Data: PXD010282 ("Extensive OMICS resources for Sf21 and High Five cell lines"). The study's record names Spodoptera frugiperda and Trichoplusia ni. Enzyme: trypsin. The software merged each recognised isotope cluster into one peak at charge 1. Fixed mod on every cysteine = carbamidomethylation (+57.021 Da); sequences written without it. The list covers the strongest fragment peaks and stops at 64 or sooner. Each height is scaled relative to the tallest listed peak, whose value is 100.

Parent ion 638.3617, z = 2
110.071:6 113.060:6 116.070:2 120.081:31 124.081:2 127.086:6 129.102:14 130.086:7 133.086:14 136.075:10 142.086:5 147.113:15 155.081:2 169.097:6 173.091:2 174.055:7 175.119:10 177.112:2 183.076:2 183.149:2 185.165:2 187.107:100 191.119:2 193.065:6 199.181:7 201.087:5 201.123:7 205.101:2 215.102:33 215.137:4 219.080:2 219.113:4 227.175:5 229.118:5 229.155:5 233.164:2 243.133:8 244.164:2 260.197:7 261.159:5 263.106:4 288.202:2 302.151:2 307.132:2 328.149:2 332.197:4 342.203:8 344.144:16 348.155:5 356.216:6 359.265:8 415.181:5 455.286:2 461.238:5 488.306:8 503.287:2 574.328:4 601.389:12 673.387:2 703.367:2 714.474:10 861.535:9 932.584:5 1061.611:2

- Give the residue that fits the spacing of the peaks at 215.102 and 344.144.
  Gap 129.042: glutamate (E), residue mass 129.043.

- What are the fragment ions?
  147.113: y1+ +K
260.197: y2+ +L
359.265: y3+ +V
488.306: y4+ +E
601.389: y5+ +I
714.474: y6+ +I
861.535: y7+ +F
932.584: y8+ +A
1061.611: y9+ +E
215.102: b2+ +DV
344.144: b3+ +E
415.181: b4+ +A
129.102: y1-H2O+
130.086: y1-NH3+
187.107: a2+
173.091: internal-EA-CO
183.076: internal-EA-H2O
191.119: internal-AF-CO
199.181: internal-II-CO
201.087: internal-EA
201.123: internal-VE-CO
215.137: internal-IE-CO
219.113: internal-AF
227.175: internal-II
229.118: internal-VE
233.164: internal-FI-CO
243.133: internal-IE
261.159: internal-FI
332.197: internal-AFI
342.203: internal-IEV
348.155: internal-EAF
356.216: internal-IIE
455.286: internal-IIEV
461.238: internal-EAFI
503.287: internal-FIIE
120.081: imm F

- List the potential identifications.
  1) DVEAFIIEVLK 0.99